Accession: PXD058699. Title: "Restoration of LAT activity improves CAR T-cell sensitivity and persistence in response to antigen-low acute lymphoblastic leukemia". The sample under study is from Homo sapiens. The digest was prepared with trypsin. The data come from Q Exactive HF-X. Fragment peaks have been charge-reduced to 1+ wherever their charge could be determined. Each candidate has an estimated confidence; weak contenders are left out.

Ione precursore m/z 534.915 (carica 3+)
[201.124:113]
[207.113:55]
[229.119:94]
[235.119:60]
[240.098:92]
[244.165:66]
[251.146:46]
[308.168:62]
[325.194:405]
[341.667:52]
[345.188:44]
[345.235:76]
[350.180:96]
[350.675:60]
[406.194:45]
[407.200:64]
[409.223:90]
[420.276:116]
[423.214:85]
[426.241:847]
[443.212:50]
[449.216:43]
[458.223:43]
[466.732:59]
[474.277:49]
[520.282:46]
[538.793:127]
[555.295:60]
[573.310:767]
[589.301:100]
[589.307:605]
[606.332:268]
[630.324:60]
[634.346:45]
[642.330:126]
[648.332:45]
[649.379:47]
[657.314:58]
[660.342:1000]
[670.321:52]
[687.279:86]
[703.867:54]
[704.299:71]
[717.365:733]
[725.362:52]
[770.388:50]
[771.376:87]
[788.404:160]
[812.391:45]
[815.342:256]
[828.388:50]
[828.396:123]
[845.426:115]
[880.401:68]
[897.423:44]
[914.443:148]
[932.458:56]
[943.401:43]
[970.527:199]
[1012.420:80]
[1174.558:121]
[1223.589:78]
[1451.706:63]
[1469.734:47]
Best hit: S(+79.97)LR(+6.02)EDQQSFTGSR(+6.02)
Confidence: 99%
Formula: C49[13C]12H100N21O27P | Backbone bonds with an ion: 7 of 12 | Species: Homo sapiens | Residues whose order the peaks leave open: S1-R3, E4-D5, G11-R13
Labelled peaks:
325.194	y3+
426.241	y4+
573.310	y5+
660.342	y6+
788.404	y7+
443.212	b3+
687.279	b5+
815.342	b6+
943.401	b7+
251.146	y2-NH3+
308.168	y3-NH3+
555.295	y5-H2O+
642.330	y6-H2O+
770.388	y7-H2O+
771.376	y7-NH3+
345.235	b3-H3PO4+
474.277	b4-H3PO4+
589.301	b5-H3PO4+
717.365	b6-H3PO4+
845.426	b7-H3PO4+
423.214	b7-H3PO4++
932.458	b8-H3PO4+
1012.420	b8-H2O+
466.732	b8-H3PO4++
407.200	int. R(+6.02)ED
520.282	int. LR(+6.02)ED